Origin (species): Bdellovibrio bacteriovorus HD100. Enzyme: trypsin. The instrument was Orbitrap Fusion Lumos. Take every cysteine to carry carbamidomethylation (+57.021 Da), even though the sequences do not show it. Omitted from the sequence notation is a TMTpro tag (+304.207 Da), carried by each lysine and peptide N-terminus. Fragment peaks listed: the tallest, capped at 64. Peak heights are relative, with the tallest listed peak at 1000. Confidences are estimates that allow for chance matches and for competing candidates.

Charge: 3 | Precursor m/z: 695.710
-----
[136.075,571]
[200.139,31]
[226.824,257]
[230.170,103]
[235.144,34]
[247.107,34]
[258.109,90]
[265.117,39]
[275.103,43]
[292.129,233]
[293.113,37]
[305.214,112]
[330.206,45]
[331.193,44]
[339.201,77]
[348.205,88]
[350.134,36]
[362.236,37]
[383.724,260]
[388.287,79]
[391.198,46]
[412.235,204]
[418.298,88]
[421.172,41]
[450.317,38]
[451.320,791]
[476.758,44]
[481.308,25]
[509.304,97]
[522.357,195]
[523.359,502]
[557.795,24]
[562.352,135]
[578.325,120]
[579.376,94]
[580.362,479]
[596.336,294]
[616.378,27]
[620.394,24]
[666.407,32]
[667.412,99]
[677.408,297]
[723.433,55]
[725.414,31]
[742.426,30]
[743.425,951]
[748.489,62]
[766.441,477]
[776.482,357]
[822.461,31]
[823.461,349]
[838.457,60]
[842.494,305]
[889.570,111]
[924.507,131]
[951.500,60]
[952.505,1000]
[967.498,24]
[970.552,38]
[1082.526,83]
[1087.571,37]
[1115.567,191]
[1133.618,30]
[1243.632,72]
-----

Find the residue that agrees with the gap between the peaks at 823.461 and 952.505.
The gap is 129.044, which matches glutamate (E), residue mass 129.043.

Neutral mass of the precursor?
It is 2084.108 Da, since (m/z − 1.00728) × 3 gives that value.

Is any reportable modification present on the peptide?
None.

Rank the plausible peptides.
GFSVAGEYQVYEK
Est. probability: 0.99
Not ruled out: none

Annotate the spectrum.
451.320: y1, 580.362: y2, 743.425: y3, 842.494: y4, 970.552: y5, 1133.618: y6, 362.236: b1, 509.304: b2, 596.336: b3, 766.441: b5, 823.461: b6, 952.505: b7, 1115.567: b8, 1243.632: b9, 562.352: y2-18, 725.414: y3-18, 578.325: b3-18, 481.308: a2, 924.507: a7, 1087.571: a8, 258.109: internal AGE, 265.117: internal EY-28, 275.103: internal EY-18, 292.129: internal YQ, 293.113: internal EY, 350.134: internal GEY, 391.198: internal YQV, 421.172: internal EYQ, 136.075: Imm-Y, 305.214: tag ion

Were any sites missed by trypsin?
No missed cleavages.

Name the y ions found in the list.
y1, y2, y3, y4, y5 and y6.